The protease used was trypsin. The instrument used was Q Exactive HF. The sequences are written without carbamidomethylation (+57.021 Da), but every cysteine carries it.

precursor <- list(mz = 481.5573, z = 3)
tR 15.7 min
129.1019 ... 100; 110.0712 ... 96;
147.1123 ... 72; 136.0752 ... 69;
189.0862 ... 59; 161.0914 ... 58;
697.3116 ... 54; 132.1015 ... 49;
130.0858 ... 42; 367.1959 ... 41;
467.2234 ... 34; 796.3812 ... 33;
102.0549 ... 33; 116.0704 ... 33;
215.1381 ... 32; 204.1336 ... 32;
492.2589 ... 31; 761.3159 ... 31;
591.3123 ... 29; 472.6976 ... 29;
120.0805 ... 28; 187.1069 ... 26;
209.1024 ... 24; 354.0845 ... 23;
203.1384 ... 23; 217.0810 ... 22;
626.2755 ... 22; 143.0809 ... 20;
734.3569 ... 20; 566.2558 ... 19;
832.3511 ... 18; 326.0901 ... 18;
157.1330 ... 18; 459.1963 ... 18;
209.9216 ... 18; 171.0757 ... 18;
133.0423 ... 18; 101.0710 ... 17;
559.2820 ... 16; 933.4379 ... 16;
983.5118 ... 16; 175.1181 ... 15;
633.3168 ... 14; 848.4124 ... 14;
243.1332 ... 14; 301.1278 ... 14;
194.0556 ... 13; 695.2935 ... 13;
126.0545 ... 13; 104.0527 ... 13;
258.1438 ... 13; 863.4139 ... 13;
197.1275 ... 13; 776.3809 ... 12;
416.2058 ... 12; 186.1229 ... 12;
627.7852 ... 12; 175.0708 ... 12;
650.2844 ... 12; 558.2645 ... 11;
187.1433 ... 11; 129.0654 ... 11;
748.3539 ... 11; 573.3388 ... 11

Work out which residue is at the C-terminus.
Residue: lysine (K).

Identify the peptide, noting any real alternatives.
TSSAYHVASGDYGK (99%)

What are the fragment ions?
Imm-H 110.0712, y(1)-H2O 129.1019, y(1)-NH3 130.0858, Imm-Y 136.0752, y(1) 147.1123, a(2) 161.0914, b(2)-H2O 171.0757, internal-SS 175.0708, y(2)-H2O 186.1229, y(2)-NH3 187.1069, b(2) 189.0862, y(2) 204.1336, internal-VAS 258.1438, internal-YH 301.1278, y(3) 367.1959, internal-SAYH 459.1963, y(9)^2+ 467.2234, y(6) 626.2755, y(12)^2+ 627.7852, y(7) 697.3116, y(8) 796.3812, y(9) 933.4379

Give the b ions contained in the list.
b2.